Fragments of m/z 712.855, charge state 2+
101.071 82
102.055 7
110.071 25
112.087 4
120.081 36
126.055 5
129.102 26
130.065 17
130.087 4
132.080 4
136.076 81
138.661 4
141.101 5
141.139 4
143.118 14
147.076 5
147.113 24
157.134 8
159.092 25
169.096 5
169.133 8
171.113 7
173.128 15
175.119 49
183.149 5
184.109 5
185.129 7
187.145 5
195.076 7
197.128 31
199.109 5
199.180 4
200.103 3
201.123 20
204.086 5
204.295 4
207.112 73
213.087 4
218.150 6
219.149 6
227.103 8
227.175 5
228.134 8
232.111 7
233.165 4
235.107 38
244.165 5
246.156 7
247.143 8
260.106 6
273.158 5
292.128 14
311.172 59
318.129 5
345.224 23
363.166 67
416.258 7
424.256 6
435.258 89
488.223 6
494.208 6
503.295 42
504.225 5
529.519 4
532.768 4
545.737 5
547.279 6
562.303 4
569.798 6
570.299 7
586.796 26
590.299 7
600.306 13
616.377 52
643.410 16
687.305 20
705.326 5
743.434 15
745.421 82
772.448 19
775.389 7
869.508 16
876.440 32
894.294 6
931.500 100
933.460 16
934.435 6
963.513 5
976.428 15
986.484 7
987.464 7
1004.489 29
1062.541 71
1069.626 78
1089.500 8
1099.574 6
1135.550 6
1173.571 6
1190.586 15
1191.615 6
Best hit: AYQMWELSAVAR (prob. 0.99)
Theoretical neutral mass: 1423.6918 Da; Matched intensity: 51%; Bonds covered: 10 of 11; Protein match: Annexin A6 (ANXA6, P08133); Protein positions: 339-350; Observed mass: 1423.695 Da; Residues whose order the peaks leave open: A1-Y2
Assignments:
101.071  Imm-Q
102.055  Imm-E
112.087  Imm-R-NH3
136.076  Imm-Y
143.118  internal AV-CO
159.092  Imm-W
171.113  internal AV
173.128  internal LS-CO
175.119  y(1)
201.123  internal LS
207.112  a(2)
232.111  internal QM-CO
235.107  b(2)
246.156  y(2)
260.106  internal QM
292.128  internal YQ
318.129  internal MW
345.224  y(3)
363.166  b(3)
416.258  y(4)
494.208  b(4)
503.295  y(5)
586.796  y(10)-H2O(2+)
616.377  y(6)
745.421  y(7)
931.500  y(8)
1062.541  y(9)
1173.571  y(10)-NH3

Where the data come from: Biological source: Homo sapiens. Conditions of this sample: material: peripheral blood mononuclear cell nuclear extract; treatment: none (nuclear proteome); extract: nuclear extract, FASP digest; method: label-free, SAX fractionation; fraction: SAX pH 6. The spectra were recorded with HCD fragmentation.